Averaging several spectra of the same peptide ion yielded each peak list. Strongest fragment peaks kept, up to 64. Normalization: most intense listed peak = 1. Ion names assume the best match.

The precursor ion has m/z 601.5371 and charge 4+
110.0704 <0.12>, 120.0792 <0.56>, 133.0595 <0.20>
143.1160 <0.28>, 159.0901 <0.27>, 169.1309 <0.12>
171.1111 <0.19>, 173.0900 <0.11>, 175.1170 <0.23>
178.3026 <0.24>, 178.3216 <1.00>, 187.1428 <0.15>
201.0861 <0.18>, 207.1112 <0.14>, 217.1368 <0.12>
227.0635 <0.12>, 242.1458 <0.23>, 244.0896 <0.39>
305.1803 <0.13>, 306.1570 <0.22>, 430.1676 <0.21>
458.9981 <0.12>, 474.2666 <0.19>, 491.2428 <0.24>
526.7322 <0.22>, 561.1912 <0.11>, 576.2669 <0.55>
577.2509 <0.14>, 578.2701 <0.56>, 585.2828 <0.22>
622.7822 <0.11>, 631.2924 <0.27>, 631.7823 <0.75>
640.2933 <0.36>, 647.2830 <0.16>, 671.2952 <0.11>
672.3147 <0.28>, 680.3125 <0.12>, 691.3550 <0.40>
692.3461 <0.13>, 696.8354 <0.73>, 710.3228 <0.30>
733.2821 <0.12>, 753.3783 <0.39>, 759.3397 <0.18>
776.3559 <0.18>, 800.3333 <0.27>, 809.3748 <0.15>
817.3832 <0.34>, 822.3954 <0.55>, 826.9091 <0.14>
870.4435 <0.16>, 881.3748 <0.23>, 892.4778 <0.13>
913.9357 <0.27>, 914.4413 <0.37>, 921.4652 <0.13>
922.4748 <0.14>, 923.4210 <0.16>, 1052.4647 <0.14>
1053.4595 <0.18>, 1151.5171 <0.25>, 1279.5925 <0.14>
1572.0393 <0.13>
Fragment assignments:
175.1170 y1 +R
585.2828 y4 +SWH
672.3147 y5 +S
809.3748 y6 +H
923.4210 y7 +N
1052.4647 y8 +E
526.7322 y8++
1151.5171 y9 +V
576.2669 y9++
1279.5925 y10 +Q
640.2933 y10++
696.8354 y11++ +L
753.3783 y12++ +L
826.9091 y13++ +F
913.9357 y15++ +SS
244.0896 b2 +DQ
430.1676 b3 +W
631.2924 y10-H2O++
631.7823 y10-NH3++
227.0635 b2-NH3
733.2821 b6-H2O
242.1458 internal LQ
110.0704 H immonium
120.0792 F immonium
159.0901 W immonium
914.4413 y15++ M+1
1053.4595 y8 M+1
Peptide call: DQWFSSFLLQVENHSSWHR - 99%
Modified residues: none | Elemental formula: C110H151N31O31 | Explained intensity: 49% | Bonds covered: 14 of 18 | Organism: Escherichia coli | Order taken from the database: D1-Q2, S16-H18

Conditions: The biological source of the sample is Escherichia coli. The technique used to fragment the peptides was HCD.